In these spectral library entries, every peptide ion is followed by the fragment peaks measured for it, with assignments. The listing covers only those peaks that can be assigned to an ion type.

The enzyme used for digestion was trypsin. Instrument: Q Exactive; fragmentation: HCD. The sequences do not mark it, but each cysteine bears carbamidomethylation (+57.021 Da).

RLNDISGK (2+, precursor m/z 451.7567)
129.103 78 y1-H2O
130.087 39 y1-NH3
147.113 52 y1
186.124 13 y2-H2O
187.108 6 y2-NH3
204.135 31 y2
291.167 25 y3
384.237 6 b3
404.252 11 y4
482.238 16 b4-NH3
499.264 100 b4
612.348 14 b5
671.384 8 a6
699.380 12 b6
728.403 8 y7-H2O
756.401 10 b7
Estimated confidence: 0.99

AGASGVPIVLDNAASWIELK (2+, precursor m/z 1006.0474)
129.102 70 y1-H2O
130.086 23 y1-NH3
147.112 37 y1
216.098 33 internal GAS
254.149 66 internal GVP
310.211 48 internal VPI
326.146 39 b5-H2O
341.181 45 internal SGVP
344.157 70 b5
389.239 24 y3
415.229 100 a6
425.215 61 b6-H2O
443.224 47 b6
538.321 23 internal PIVLD
688.404 35 y5
917.511 27 y8
1031.554 20 y9
1146.583 36 y10
1259.661 48 y11
1358.736 42 y12
1568.872 83 y14
1569.864 91 y14 isotope
Estimated confidence: 0.99

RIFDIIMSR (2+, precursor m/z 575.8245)
120.081 100 imm. F
175.119 69 y1
245.127 18 y2-NH3
515.262 28 b4-NH3
532.291 69 b4
567.312 51 parent-NH3(2+)
619.361 67 y5
758.461 20 b6
994.540 27 y8
Estimated confidence: 0.98

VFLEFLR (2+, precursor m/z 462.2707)
120.081 100 imm. F
175.118 19 y1
219.149 35 a2
233.165 11 internal FL-CO
243.133 7 internal LE
247.144 7 b2
261.158 4 internal FL
271.177 9 y2-NH3
390.201 7 internal FLE
418.248 6 y3-NH3
435.271 14 y3
564.313 22 y4
677.397 52 y5
824.468 20 y6
Estimated confidence: 0.99

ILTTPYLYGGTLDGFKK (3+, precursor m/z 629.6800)
120.081 12 imm. F
129.102 45 y1-H2O
130.086 25 y1-NH3
136.076 78 imm. Y
147.113 12 y1
175.107 9 internal TT-CO
185.092 13 internal TT-H2O
187.144 5 internal LT-CO
197.129 7 internal LT-H2O
199.180 100 a2
203.103 7 internal TT
215.139 6 internal LT
227.175 33 b2
233.128 73 internal PY-CO
261.123 74 internal PY
275.208 13 y2
310.212 7 b3-H2O
362.171 9 internal TPY
374.207 44 internal PYL
479.297 37 y4
537.272 5 internal PYLY
594.325 16 y5
671.377 6 b6-H2O
707.407 8 y6
729.883 17 y13(2+)
865.478 16 y8
904.487 7 y9-H2O
922.498 59 y9
1067.557 6 y10-H2O
1085.561 64 y10
1198.649 30 y11
1361.710 10 y12
1458.764 11 y13
Estimated confidence: 0.99

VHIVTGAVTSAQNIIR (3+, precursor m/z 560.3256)
175.119 79 y1
237.135 91 b2
288.203 32 y2
350.219 70 b3
515.331 52 y4
607.357 30 b6
643.392 69 y5
678.394 100 b7
714.426 58 y6
801.457 73 y7
902.507 68 y8
Estimated confidence: 0.99